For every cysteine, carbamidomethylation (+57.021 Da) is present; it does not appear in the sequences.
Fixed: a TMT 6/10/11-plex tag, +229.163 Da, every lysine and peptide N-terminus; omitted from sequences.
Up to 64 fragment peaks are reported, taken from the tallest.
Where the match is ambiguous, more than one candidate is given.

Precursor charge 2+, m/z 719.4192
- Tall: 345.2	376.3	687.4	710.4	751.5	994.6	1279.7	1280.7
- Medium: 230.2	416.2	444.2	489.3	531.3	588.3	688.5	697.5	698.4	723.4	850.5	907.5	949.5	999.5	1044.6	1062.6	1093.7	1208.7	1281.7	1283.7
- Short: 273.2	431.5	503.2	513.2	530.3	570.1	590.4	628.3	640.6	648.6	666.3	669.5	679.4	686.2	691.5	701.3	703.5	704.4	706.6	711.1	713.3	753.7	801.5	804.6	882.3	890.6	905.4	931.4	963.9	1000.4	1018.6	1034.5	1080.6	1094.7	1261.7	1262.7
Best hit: DVSGYPTIK
Conf.: low, 50%
Other possibilities: DVSGYPTLK (low, 50%)
Neutral mass: 1436.824 Da
Annotation, taking the likeliest candidate: 345.2 b1, 376.3 y1, 416.2 a2, 444.2 b2, 489.3 y2, 513.2 b3-H2O, 531.3 b3, 588.3 b4, 590.4 y3, 669.5 y4-H2O, 687.4 y4, 688.5 y4 13C, 710.4 precursor-H2O²⁺, 723.4 a5, 751.5 b5, 850.5 y5, 890.6 y6-NH3, 907.5 y6, 931.4 b7-H2O, 949.5 b7, 994.6 y7, 1044.6 b8-H2O, 1062.6 b8, 1093.7 y8, 1094.7 y8 13C

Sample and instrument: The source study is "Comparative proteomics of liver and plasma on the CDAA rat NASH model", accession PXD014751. The material is from Rattus norvegicus. Sample details: strain: Han Wistar (RjHan:WI); time: 12 weeks on diet; diet: CDAA and CSAA animals mixed in one TMT plex. Digested with trypsin. These are CID spectra acquired on Orbitrap Fusion Lumos. Fragment tolerance: 0.5 m/z.